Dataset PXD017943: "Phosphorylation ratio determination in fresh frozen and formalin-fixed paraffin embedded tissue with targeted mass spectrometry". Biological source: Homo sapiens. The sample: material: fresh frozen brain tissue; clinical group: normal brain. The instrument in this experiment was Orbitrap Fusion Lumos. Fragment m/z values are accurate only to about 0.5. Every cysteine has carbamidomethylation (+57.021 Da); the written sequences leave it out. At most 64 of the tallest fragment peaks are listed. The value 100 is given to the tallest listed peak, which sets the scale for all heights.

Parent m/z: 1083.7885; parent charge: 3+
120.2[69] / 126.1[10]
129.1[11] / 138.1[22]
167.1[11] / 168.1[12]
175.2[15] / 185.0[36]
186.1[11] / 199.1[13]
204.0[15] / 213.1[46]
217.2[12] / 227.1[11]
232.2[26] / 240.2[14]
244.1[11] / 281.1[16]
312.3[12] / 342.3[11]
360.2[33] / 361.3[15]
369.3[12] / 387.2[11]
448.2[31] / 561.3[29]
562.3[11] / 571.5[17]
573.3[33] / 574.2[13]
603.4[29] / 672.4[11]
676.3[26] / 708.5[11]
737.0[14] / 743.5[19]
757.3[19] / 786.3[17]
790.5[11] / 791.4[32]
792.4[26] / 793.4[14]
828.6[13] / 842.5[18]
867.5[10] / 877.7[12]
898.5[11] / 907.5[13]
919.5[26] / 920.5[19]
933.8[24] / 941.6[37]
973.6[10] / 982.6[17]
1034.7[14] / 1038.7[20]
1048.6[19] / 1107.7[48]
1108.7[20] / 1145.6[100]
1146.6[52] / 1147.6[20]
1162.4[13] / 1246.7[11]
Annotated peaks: 175.2 = y1, 232.2 = y2, 448.2 = y4, 561.3 = y5, 676.3 = y6, 791.4 = y7, 919.5 = y8, 1048.6 = y9, 1145.6 = y10, 573.3 = y10^2+, 1246.7 = y11, 213.1 = b2, 360.2 = b3, 907.5 = b8, 185.0 = a2, 120.2 = imm F, 562.3 = y5 isotope, 920.5 = y8 isotope, 1146.6 = y10 isotope
Assignment: DPFPDVVHLEEQDSGGS(ph)NTPEQDDLSEGR [less likely]; alternatively DPFPDVVHLEEQDS(ph)GGSNTPEQDDLSEGR [less likely]; alternatively DPFPDVVHLEEQDSGGSNT(ph)PEQDDLSEGR [less likely]
Positional isomers that this scan does not fully resolve.
Protein match: Microtubule-associated serine/threonine-protein kinase 1 (MAST1, Q9Y2H9)
Protein positions: 333-361
Species: Homo sapiens
Observed mass: 3248.344 Da